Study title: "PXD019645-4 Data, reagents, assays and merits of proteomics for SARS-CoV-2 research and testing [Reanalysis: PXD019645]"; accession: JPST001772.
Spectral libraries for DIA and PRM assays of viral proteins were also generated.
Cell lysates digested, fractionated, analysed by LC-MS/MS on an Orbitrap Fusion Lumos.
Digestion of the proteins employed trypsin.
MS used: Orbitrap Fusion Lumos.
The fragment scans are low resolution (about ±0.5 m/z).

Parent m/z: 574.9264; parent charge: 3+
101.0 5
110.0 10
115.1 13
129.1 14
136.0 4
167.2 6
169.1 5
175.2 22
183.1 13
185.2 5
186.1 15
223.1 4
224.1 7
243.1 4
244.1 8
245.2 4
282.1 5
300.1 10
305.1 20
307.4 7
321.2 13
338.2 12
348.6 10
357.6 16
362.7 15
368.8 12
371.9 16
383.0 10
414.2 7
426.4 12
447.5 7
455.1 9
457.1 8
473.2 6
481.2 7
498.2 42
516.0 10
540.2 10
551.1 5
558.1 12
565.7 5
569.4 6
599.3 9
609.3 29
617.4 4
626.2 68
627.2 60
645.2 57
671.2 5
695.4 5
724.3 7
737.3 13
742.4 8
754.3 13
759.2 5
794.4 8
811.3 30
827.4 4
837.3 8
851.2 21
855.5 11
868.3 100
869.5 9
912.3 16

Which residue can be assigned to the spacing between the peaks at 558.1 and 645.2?
The step is 87.1; serine (S) has residue mass 87.0 and matches it.

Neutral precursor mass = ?
1721.757 Da [(m/z − 1.00728) × 3].

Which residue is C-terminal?
R, arginine.

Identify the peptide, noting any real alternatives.
ESFHGSPLGGQQC(cam)YR
Chance of being right: 0.99
Runners-up: nothing close

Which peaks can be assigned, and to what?
- y2, 338.2
- y3, 498.2
- y4, 626.2
- y5, 754.3
- y6, 811.3
- y7, 868.3
- b5, 558.1
- b6, 645.2
- b7, 742.4
- b7++, 371.9
- b8, 855.5
- b9, 912.3
- y3-NH3, 481.2
- y6-NH3, 794.4
- b7-H2O, 724.3
- b7-H2O++, 362.7
- b8-H2O, 837.3
- a4, 473.2
- imm(H), 110.0
- imm(Y), 136.0
- y7 isotope, 869.5

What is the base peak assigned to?
That peak, m/z 868.3, is y7: the last 7 residues (GGQQCYR), charge 1+.

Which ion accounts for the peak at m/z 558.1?
m/z 558.1, ion b5, the first 5 residues (ESFHG), charge 1+.

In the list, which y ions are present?
y2, y3, y4, y5, y6 and y7.

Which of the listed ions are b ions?
b5, b6, b7, b8 and b9.